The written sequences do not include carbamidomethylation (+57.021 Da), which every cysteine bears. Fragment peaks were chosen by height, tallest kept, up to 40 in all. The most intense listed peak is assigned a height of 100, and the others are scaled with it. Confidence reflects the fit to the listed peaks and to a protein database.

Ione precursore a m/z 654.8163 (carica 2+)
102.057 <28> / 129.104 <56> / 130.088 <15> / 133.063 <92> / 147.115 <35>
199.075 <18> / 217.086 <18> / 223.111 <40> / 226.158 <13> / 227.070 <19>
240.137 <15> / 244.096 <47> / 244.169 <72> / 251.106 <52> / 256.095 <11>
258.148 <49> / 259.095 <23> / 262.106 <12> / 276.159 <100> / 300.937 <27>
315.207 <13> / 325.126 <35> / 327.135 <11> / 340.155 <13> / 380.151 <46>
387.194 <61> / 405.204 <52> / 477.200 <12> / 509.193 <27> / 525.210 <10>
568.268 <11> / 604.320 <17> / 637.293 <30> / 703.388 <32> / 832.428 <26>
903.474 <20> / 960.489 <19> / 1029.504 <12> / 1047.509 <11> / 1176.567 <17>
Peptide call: KFEQAVEAGSEN (99%)
PTMs: none
Precursor error: +14.3 ppm
Matched intensity: 28%
Backbone bonds with an ion: 7 of 11
Neutral mass: 1307.618 Da
Specificity: one end was not made by the enzyme
Residues the ladder does not order: K1-A5
Assigned peaks: immonium E (102.057), y1 (133.063), y2-H2O (244.096), y2 (262.106), y5 (477.200), b5 (604.320), b6 (703.388), b7 (832.428), b8 (903.474), b9 (960.489), b10-H2O (1029.504), b10 (1047.509), b11 (1176.567)

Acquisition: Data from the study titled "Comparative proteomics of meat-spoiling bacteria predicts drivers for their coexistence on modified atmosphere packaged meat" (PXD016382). Experimental condition: material: bacterial cells; medium: meat simulation medium; time: exponential growth phase. The digest was prepared with trypsin. MS instrument: Q Exactive HF-X | fragmentation: HCD.